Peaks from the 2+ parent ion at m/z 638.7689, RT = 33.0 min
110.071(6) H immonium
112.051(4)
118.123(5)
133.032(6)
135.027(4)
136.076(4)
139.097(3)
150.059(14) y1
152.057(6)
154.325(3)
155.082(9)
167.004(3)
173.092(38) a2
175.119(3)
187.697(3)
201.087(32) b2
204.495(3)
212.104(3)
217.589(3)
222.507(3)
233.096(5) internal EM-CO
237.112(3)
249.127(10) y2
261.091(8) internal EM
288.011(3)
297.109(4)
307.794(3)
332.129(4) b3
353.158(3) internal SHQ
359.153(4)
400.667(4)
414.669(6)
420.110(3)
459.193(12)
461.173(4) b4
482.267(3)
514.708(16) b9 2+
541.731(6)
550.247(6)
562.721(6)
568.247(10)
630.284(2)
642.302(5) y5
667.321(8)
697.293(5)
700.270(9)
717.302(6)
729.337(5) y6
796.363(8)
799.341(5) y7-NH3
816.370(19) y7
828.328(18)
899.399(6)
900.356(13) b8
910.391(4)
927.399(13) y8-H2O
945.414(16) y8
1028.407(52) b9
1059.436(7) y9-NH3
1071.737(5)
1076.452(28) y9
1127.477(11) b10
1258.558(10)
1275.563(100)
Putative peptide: AEMESSHQQVM (confident)
Elemental formula: C50H81N15O20S2
Mass error: +0.7 ppm
Share of listed intensity explained: 50%
Bonds covered: 8 of 10
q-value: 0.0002
Source protein: TRIO and F-actin-binding protein (TRIOBP, Q9H2D6)
Residues: 2116-2126
Species: Homo sapiens
Order not fixed by the main ion series: A1-E2, H7-Q8

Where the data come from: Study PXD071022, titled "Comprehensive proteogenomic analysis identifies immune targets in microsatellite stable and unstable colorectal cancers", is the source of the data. The sample under study is from Homo sapiens. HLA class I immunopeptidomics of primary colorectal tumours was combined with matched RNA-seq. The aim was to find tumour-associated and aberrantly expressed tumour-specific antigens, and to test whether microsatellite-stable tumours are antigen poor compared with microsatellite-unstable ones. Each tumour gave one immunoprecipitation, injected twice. Recorded for this sample: material: primary tumor tissue (rectum); clinical group: rectum adenocarcinoma; extract: HLA class I peptides (W6/32 immunoprecipitation). The samples were not digested with a protease. Spectra from Orbitrap Ascend.